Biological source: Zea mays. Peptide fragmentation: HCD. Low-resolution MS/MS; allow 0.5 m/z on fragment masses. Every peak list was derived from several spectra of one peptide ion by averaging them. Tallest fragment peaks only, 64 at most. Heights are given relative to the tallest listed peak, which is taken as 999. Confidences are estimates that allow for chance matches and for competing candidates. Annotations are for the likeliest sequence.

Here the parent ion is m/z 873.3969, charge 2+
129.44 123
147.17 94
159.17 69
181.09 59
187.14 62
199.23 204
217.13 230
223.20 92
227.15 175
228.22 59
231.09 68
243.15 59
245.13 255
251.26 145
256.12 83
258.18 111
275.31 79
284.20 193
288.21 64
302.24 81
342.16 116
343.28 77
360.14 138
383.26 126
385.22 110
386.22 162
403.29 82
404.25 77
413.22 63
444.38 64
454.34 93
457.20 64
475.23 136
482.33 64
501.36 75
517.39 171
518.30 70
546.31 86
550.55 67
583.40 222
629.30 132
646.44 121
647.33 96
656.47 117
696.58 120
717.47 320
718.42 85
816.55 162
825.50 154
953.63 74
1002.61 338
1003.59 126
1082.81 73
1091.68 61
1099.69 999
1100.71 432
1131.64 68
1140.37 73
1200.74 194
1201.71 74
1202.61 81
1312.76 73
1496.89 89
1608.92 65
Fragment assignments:
- 147.17: y1
- 275.31: y2
- 517.39: y4
- 646.44: y5
- 717.47: y6
- 816.55: y7
- 1002.61: y8
- 1099.69: y9
- 550.55: y9++
- 1200.74: y10
- 245.13: b2
- 360.14: b3
- 475.23: b4
- 546.31: b5
- 647.33: b6
- 258.18: y2-NH3
- 386.22: y3-H2O
- 227.15: b2-H2O
- 342.16: b3-H2O
- 457.20: b4-H2O
- 629.30: b6-H2O
- 217.13: a2
- 159.17: immonium W
- 718.42: y6 isotope
- 1003.59: y8 isotope
- 1100.71: y9 isotope
- 1201.71: y10 isotope
Best hit: DEDDATPWVAEIEQK (99%)
PTMs: none
Molecular formula: C75H112N18O30
Share of listed intensity explained: 59%